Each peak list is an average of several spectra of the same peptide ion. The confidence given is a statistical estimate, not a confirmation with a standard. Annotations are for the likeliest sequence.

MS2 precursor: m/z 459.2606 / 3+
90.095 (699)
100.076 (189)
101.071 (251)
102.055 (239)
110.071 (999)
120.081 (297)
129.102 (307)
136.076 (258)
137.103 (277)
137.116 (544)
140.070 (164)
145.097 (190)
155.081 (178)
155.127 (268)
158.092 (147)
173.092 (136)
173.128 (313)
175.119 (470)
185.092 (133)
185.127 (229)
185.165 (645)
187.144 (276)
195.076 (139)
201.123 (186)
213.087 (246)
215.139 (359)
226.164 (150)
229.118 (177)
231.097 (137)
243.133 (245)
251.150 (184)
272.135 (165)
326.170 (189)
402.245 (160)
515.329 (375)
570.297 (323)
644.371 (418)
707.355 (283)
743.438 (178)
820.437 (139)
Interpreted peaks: y1 +K(+8) (155.127) | y2 +A (226.164) | y5 +SEQ (570.297) | y6 +H (707.355) | y7 +L (820.437) | y1-H2O (137.116) | a2 (185.165) | immonium Q (101.071) | immonium E (102.055) | immonium H (110.071)
Call: VLETILHSEQAK(+8) (0.90)
Residues the ladder does not order: V1-I5, S8-Q10

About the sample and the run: Taxon: Escherichia coli. Tandem mass spectra were obtained by HCD.